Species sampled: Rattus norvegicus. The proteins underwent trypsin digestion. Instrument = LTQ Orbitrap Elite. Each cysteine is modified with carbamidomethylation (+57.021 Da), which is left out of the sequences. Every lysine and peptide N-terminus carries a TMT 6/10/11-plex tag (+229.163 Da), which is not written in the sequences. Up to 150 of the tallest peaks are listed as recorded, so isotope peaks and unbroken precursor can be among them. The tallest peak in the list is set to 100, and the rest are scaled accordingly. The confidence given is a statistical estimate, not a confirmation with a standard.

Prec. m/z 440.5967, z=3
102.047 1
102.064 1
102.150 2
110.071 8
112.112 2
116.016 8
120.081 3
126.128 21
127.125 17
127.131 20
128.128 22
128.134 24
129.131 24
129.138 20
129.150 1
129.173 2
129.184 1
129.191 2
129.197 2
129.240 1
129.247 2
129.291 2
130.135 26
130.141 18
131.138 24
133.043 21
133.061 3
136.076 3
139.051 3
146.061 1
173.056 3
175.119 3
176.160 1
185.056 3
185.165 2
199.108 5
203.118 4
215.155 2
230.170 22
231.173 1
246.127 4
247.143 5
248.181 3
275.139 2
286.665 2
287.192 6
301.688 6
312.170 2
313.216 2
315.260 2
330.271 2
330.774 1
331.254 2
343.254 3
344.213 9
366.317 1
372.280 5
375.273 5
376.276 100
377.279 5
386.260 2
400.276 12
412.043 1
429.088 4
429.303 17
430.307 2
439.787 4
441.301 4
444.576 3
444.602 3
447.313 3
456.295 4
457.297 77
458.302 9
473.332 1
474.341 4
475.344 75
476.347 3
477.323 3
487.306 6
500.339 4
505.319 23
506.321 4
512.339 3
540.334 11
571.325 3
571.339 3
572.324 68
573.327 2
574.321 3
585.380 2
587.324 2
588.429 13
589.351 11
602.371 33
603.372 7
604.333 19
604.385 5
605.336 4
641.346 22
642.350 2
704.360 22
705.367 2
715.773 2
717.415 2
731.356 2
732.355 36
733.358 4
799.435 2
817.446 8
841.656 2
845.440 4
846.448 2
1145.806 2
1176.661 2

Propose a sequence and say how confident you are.
GLGDCLVK, 99%

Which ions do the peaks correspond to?
y1 = 376.276 | y2 = 475.344 | y3 = 588.429 | b1 = 287.192 | b2 = 400.276 | b3 = 457.297 | b4 = 572.324 | b5 = 732.355 | b6 = 845.440 | a2 = 372.280 | a3 = 429.303 | a5 = 704.360 | a6 = 817.446 | int. GD = 173.056 | Imm-C(cam) = 133.043 | cleaved tag = 230.170 | reporter ion = 126.128 | reporter ion = 127.125 | reporter ion = 127.131 | reporter ion = 128.128 | reporter ion = 128.134 | reporter ion = 129.131 | reporter ion = 129.138 | reporter ion = 130.135 | reporter ion = 130.141 | reporter ion = 131.138 | cleaved tag 13C = 231.173 | y1 13C = 377.279 | a3 13C = 430.307 | b3 13C = 458.302 | y2 13C = 476.347 | b4 13C = 573.327 | a5 13C = 705.367 | b5 13C = 733.358 | b6 13C = 846.448

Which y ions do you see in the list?
y1, y2 and y3.

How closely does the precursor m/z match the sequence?
We calculate m/z 440.5968, so the error is -0.1 ppm.